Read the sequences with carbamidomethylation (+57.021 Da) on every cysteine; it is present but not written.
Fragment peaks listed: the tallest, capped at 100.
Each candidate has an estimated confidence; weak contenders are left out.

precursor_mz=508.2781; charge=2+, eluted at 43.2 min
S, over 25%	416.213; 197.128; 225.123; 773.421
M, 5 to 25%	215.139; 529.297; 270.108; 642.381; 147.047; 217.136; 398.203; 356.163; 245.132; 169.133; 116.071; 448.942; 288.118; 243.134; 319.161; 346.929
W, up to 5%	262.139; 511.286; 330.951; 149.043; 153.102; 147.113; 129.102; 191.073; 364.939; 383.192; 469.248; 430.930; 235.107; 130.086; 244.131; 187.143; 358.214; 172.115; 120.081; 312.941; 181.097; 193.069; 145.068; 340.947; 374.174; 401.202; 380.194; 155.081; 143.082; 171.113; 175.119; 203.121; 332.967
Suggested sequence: (ac)-TVMLIPGDK, confident
Modifications: acetylation on the N-terminus
Theoretical neutral mass: 1014.5420 Da
Error: -0.3 ppm
Bonds covered: 7 of 8
Precursor neutral mass: 1014.542 Da
Residues whose order the peaks leave open: T1-V2
Fragment matches:
m/z 147.113: y1
m/z 262.139: y2
m/z 319.161: y3
m/z 416.213: y4
m/z 529.297: y5
m/z 642.381: y6
m/z 773.421: y7
m/z 243.134: b2
m/z 374.174: b3
m/z 129.102: y1-H2O
m/z 130.086: y1-NH3
m/z 244.131: y2-H2O
m/z 398.203: y4-H2O
m/z 511.286: y5-H2O
m/z 225.123: b2-H2O
m/z 356.163: b3-H2O
m/z 469.248: b4-H2O
m/z 116.071: a1
m/z 215.139: a2
m/z 155.081: internal PG
m/z 217.136: internal ML-CO
m/z 245.132: internal ML
m/z 270.108: internal PGD
m/z 358.214: internal MLI
m/z 383.192: internal IPGD

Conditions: Sample: Homo sapiens. enzyme=trypsin. Fragmented using HCD.